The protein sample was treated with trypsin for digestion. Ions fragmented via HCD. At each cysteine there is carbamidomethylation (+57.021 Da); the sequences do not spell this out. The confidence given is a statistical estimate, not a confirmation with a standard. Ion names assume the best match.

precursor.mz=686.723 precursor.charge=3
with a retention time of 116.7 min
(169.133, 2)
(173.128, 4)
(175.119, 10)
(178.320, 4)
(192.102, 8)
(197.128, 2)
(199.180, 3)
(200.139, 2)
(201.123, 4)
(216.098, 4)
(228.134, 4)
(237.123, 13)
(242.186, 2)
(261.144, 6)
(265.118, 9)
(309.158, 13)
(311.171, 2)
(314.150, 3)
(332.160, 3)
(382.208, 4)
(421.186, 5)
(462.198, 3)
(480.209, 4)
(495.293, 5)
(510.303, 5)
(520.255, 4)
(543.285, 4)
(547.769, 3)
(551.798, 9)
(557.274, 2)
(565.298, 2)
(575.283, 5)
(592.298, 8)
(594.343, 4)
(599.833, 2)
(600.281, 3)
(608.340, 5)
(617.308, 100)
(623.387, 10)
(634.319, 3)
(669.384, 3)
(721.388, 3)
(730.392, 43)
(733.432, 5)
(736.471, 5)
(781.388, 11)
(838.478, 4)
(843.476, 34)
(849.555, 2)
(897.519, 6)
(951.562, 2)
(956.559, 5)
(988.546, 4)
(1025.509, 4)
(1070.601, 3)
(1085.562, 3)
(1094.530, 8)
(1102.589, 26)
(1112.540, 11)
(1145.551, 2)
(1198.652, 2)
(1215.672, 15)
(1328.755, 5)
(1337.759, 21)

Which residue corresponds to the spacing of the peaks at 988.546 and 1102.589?
Between the peaks lies a gap of 114.043, matching asparagine (N), for which the residue mass is 114.043.

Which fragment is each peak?
617.308: y(5)
730.392: y(6)
843.476: y(7)
1102.589: b(10)
1337.759: y(12)
1215.672: b(11)
309.158: y(5)^2
237.123: a(2)
175.119: y(1)
265.118: b(2)
551.798: b(10)^2
897.519: y(16)^2
575.283: b(5)-H2O
1328.755: b(12)
733.432: y(13)^2
956.559: y(8)
421.186: y(3)
608.340: b(11)^2
495.293: int. PGLNI
543.285: b(10)-NH3^2
520.255: y(4)
216.098: int. TN
988.546: b(9)
382.208: int. PGLN
480.209: b(4)
600.281: y(5)-NH3
1085.562: b(10)-NH3
669.384: y(12)^2
462.198: b(4)-H2O
1070.601: y(9)
721.388: b(6)
169.133: int. PV-CO
1198.652: b(11)-NH3
242.186: int. LK
197.128: int. PV

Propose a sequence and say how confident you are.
{"YTNTLKPGLNIIIPVMDR": "highly likely, 90%"}
Likely interfering peptide: INDKYFPFSIE, 2+, precursor 686.84. Ions: b(2) 228.134, y(2) 261.144, y(5) 592.298, b(5) 634.319, b(6) 781.388, b(8) 1025.509, b(9) 1112.540, y(9) 1145.551